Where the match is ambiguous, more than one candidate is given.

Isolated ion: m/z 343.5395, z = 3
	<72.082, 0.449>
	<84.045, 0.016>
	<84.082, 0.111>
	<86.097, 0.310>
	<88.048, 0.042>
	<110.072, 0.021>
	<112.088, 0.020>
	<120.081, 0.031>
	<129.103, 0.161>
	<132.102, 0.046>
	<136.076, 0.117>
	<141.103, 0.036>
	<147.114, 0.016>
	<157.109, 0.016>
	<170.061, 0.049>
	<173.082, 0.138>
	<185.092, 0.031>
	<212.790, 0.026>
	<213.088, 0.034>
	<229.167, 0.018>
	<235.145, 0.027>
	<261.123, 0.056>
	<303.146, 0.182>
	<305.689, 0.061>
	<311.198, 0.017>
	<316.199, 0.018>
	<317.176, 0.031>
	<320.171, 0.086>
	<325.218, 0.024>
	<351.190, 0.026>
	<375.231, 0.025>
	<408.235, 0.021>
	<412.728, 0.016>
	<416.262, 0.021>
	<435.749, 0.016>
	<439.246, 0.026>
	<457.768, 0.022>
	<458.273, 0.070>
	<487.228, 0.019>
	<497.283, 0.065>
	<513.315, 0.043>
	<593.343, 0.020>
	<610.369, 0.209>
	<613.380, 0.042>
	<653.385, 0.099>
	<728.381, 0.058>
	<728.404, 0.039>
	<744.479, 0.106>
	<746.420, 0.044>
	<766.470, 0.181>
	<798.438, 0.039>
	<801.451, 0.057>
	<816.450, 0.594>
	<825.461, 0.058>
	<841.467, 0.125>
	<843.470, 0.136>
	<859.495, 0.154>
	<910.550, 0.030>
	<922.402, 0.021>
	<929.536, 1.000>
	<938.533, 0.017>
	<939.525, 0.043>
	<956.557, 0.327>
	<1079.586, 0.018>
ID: VYRPPGARL (0.99)
PTMs: none
Formula: C47H77N15O11
Precursor mass error: +3.9 ppm
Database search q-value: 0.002
Protein match: Protein CDV3 homolog (CDV3, Q9UKY7)
Residues: 168-176
Protein's organism: Homo sapiens
Measured neutral mass: 1027.597 Da
Ion assignments:
72.082 → imm(V)
86.097 → imm(L/I)
112.088 → imm(R-NH3)
132.102 → y1
136.076 → imm(Y)
235.145 → a2
305.689 → y6^2
320.171 → internal YR
408.235 → internal RPPG
416.262 → y4
513.315 → y5
593.343 → y6-NH3
610.369 → y6
766.470 → y7
929.536 → y8

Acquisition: Sample from Homo sapiens. Sample conditions: extract: MHC class I immunoprecipitated peptides. Take into account that no protease digestion was applied to these peptides. Spectra were acquired on orbitrap.